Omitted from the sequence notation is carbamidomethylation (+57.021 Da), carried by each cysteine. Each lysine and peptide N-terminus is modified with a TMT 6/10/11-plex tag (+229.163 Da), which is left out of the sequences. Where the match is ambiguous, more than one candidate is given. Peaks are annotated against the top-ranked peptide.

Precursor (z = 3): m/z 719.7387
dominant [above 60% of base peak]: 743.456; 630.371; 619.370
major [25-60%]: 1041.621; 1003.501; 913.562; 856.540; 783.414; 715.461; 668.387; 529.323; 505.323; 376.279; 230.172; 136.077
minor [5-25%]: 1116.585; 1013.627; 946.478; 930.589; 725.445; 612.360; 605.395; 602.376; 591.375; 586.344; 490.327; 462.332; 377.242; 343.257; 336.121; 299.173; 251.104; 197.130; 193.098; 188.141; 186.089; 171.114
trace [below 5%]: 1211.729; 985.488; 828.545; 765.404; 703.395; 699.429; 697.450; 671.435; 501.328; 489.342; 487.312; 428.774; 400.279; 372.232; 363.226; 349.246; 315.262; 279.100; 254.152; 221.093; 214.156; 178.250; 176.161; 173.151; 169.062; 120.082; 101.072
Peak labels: 376.28 -> y1; 505.32 -> y2; 668.39 -> y3; 783.41 -> y4; 946.48 -> y5; 1003.50 -> y6; 1116.59 -> y7; 343.26 -> b1; 400.28 -> b2; 529.32 -> b3; 630.37 -> b4; 743.46 -> b5; 856.54 -> b6; 913.56 -> b7; 1041.62 -> b8; 1211.73 -> b10; 487.31 -> y2-H2O; 765.40 -> y4-H2O; 985.49 -> y6-H2O; 612.36 -> b4-H2O; 725.45 -> b5-H2O; 315.26 -> a1; 501.33 -> a3; 602.38 -> a4; 715.46 -> a5; 828.55 -> a6; 1013.63 -> a8; 171.11 -> internal LG; 186.09 -> internal GQ; 193.10 -> internal GY-CO; 221.09 -> internal GY; 251.10 -> internal YD-CO; 279.10 -> internal YD; 299.17 -> internal LGQ; 336.12 -> internal GYD; 101.07 -> imm(Q); 136.08 -> imm(Y); 230.17 -> cleaved tag
Suggested sequence: LGETILGQIGYDYEK - firm, 99%
PTMs: only the fixed ones; Chemical formula: C93[13C]8H159N19[15N]2O30; Calculated mass: 2156.1771 Da; Error: +8.0 ppm; Intensity explained: 78%; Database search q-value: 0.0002; Species: Desulfitobacterium hafniense; Order taken from the database: none

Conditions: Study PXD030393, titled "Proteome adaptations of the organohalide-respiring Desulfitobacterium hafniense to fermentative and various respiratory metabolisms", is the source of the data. Species sampled: Desulfitobacterium hafniense DCB-2. Experimental condition: strain: DCB-2; material: cells; extract: OFF-Gel peptide fraction; fraction: 01. Peptides were generated by digestion with trypsin. Instrument used: Orbitrap Fusion Lumos. Fragmentation used: HCD.